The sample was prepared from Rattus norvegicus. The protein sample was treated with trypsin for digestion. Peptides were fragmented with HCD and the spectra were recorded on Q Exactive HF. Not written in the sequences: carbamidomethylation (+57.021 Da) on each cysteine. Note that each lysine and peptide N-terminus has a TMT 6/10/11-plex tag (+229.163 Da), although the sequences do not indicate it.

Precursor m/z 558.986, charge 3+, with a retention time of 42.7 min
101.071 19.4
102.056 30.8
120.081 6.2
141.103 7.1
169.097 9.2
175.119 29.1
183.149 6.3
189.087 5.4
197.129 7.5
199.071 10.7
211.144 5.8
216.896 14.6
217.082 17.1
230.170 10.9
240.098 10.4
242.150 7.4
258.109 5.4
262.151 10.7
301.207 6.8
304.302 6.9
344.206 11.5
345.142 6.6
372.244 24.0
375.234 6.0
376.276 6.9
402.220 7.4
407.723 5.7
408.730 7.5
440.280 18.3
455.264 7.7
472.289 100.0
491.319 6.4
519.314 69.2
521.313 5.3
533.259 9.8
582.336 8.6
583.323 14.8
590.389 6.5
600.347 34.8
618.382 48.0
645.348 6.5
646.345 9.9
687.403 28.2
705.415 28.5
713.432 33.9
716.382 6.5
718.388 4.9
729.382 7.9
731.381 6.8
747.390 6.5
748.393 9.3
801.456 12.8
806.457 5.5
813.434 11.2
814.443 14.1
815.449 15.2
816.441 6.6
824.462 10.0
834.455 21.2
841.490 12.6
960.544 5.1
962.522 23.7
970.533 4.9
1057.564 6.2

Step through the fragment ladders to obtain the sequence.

With a charge of 3+, the precursor at m/z 558.986 amounts to 1673.936 Da as a neutral molecule.

Stepping through the y ions from the C-terminus, beginning from water plus a proton (19.018):
y1 175.119: +156.101 = R
y2 262.151: +87.032 = S
y3 375.234: +113.083 = L/I
y4 472.289: +97.055 = P
y5 600.347: +128.058 = Q
y6 713.432: +113.085 = L/I
y7 841.490: +128.058 = Q
y8 970.533: +129.043 = E
y9 1057.564: +87.031 = S
The last y ion falls 617.38 short of MH+, which corresponds to a gap (residues unknown)

b ladder, starting at 1.007 for a proton, read from the N-terminus:
b1 301.207: +300.200 = A with the terminal +229.16
b2 372.244: +71.037 = A
b3 519.314: +147.070 = F
b4 618.382: +99.068 = V
b5 705.415: +87.033 = S
b6 834.455: +129.040 = E
b7 962.522: +128.067 = Q

The matched peptide is AAFVSEQLQPLSR, calculated mass 1673.930 Da. Note that the steps do not separate L from I.

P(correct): 99%
Assigned peaks: y1 at 175.119, y2 at 262.151, y3 at 375.234, y4 at 472.289, y5 at 600.347, y6 at 713.432, y7 at 841.490, y8 at 970.533, y9 at 1057.564, b1 at 301.207, b2 at 372.244, b3 at 519.314, b4 at 618.382, b5 at 705.415, b6 at 834.455, b7 at 962.522, y4-NH3 at 455.264, y5-H2O at 582.336, y5-NH3 at 583.323, y7-NH3 at 824.462, b5-H2O at 687.403, b6-H2O at 816.441, a3 at 491.319, a4 at 590.389, a6 at 806.457, internal-PL-CO at 183.149, internal-SE-CO at 189.087, internal-SE-H2O at 199.071, internal-PL at 211.144, internal-SE at 217.082, internal-EQ-H2O at 240.098, internal-QL at 242.150, internal-EQ at 258.109, internal-SEQ at 345.142, imm Q at 101.071, imm E at 102.056, imm F at 120.081, whole tag at 230.170